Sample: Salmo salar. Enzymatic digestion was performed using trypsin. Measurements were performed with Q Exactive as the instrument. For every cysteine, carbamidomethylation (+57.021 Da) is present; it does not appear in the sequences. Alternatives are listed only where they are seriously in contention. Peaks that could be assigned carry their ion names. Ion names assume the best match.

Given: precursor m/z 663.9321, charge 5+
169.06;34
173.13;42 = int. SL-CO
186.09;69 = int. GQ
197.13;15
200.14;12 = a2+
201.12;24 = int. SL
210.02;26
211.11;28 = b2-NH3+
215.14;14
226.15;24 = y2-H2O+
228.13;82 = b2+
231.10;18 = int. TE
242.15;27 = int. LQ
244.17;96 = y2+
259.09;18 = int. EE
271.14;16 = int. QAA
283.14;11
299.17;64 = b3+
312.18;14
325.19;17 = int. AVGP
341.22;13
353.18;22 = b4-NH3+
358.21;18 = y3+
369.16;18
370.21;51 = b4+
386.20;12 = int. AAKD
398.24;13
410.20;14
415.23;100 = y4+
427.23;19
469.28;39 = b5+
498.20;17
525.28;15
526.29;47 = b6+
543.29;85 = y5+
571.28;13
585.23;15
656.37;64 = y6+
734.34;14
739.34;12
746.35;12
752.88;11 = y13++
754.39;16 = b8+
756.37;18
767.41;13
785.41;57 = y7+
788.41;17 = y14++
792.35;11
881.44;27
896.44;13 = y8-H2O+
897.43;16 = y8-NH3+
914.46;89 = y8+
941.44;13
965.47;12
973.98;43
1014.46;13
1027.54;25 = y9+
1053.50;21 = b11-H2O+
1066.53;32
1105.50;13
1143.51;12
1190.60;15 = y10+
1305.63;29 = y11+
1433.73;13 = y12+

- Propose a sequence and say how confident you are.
  VQAAVGPMTESLGEGQGQAAKDYIEELQGNPK
Certainty: 0.95
Next best: VQAAVGPMTESLGQGQGQAAKDYIEELQGNPK at M+1 (confidence 0.05)
More than one peptide fits the precursor and some of the fragments.

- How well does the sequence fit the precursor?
  The expected m/z is 663.9291, making the error +4.6 ppm.

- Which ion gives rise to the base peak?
  It is y4+ at m/z 415.23: the last 4 residues (GNPK), charge 1+.

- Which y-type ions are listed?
  y2, y3, y4, y5, y6, y7, y8, y9, y10, y11, y12, y13 and y14.